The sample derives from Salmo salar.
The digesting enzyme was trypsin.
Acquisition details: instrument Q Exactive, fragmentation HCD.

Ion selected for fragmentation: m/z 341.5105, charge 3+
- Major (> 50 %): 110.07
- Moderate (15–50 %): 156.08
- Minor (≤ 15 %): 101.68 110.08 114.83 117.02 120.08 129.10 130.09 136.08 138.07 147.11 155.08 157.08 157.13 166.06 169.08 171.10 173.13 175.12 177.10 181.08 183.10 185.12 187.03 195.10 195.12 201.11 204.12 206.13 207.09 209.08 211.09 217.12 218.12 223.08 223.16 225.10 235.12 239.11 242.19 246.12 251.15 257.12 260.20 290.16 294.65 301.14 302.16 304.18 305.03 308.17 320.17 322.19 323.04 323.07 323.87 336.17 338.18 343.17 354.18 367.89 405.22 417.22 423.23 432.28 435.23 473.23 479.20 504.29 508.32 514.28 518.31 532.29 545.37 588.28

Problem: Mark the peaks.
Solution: 156.08 -> y1 +H; 257.12 -> y2 +T; 354.18 -> y3 +P; 246.12 -> y4^2 +H; 588.28 -> y5 +P; 294.65 -> y5^2; 343.17 -> y6^2 +P; 225.10 -> b2 +HS; 338.18 -> b3 +L; 435.23 -> b4 +P; 218.12 -> b4^2; 532.29 -> b5 +P; 138.07 -> y1-H2O; 239.11 -> y2-H2O; 336.17 -> y3-H2O; 473.23 -> y4-H2O; 207.09 -> b2-H2O; 320.17 -> b3-H2O; 417.22 -> b4-H2O; 514.28 -> b5-H2O; 504.29 -> a5; 235.12 -> PH internal; 110.07 -> imm. H; 157.08 -> y1 M+1

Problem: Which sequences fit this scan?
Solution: HSLPPHPTH
Match probability: 99%
Lower-ranked matches: nothing close